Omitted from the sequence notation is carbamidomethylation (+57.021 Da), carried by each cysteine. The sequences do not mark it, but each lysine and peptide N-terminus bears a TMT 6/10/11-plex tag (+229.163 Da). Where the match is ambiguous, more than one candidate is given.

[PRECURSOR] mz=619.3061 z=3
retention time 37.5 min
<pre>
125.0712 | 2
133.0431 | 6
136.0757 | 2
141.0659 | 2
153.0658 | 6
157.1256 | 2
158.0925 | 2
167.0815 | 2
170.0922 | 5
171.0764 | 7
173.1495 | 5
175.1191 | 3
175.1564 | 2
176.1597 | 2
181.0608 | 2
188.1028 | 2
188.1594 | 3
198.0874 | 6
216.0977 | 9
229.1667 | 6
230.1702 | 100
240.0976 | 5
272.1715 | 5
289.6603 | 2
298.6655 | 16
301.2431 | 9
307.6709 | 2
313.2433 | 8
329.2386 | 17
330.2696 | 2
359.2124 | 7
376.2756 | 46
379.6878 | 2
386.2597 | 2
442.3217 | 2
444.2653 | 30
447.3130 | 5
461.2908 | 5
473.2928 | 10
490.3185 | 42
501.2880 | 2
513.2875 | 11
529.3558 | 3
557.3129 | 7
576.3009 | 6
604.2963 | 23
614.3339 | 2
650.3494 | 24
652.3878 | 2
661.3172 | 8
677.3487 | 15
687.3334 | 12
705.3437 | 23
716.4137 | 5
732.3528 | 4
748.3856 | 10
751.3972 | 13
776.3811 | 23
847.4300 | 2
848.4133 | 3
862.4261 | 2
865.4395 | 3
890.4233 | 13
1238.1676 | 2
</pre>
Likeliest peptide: VDCTANTNTCNK (prob. 0.99)
Modifications: only the fixed ones | Formula: C68[13C]8H128N20[15N]2O27S2 | Calculated monoisotopic mass: 1854.8970 Da | Matched intensity: 74% | Organism: Mus musculus | Neutral mass: 1854.896 Da | Order not fixed by the main ion series: none
Labelled peaks: 133.0431 (Imm-C(cam)); 188.1028 (int. NT-CO); 198.0874 (int. NT-H2O); 216.0977 (int. NT); 230.1702 (whole tag); 301.2431 (a1); 329.2386 (b1); 376.2756 (y1); 444.2653 (b2); 473.2928 (y2-NH3); 490.3185 (y2); 576.3009 (a3); 604.2963 (b3); 650.3494 (y3); 677.3487 (a4); 687.3334 (b4-H2O); 705.3437 (b4); 748.3856 (a5); 751.3972 (y4); 776.3811 (b5); 847.4300 (y5-H2O); 848.4133 (y5-NH3); 862.4261 (a6); 865.4395 (y5); 890.4233 (b6)

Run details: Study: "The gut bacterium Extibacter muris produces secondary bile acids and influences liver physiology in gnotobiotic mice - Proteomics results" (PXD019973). The sample was taken from Mus musculus. Experimental condition: material: liver. The proteins had been digested by trypsin. MS instrument: Q Exactive HF.